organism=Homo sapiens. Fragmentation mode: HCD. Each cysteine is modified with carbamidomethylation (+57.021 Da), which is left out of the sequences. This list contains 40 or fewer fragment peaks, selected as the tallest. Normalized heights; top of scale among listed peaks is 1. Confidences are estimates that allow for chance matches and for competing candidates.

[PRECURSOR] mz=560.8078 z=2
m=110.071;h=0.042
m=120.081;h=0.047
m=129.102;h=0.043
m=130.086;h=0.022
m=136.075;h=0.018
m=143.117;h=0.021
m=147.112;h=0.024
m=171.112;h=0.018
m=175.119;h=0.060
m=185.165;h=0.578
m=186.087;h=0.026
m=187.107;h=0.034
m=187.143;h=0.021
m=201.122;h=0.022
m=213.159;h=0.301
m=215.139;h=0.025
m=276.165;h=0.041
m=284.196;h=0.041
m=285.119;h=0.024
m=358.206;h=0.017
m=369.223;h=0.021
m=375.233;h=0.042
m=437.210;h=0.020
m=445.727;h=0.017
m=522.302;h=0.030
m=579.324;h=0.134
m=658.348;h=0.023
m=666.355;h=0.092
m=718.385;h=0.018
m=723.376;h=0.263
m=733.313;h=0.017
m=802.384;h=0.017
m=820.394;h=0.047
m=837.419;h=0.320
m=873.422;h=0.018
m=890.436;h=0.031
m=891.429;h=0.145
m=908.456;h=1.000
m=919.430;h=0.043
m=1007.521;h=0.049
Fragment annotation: 175.119 y1, 276.165 y2, 375.233 y3, 522.302 y4, 579.324 y5, 666.355 y6, 723.376 y7, 837.419 y8, 908.456 y9, 1007.521 y10, 213.159 b2, 284.196 b3, 358.206 y3-NH3, 820.394 y8-NH3, 891.429 y9-NH3, 445.727 y9-H2O^2+, 185.165 a2, 143.117 VA-CO internal, 171.112 VA internal, 186.087 AN internal, 201.122 VT internal, 120.081 imm(F)
ID: LVANGSGFVTR
Chance of being right: 99%
Also possible: none close
PTMs: none
Molecular formula: C49H81N15O15
Monoisotopic mass: 1119.6037 Da
Source protein: Peroxisome proliferator-activated receptor delta (PPARD, Q03181)
Residues: 304-314
Taxon: Homo sapiens
Neutral mass: 1119.601 Da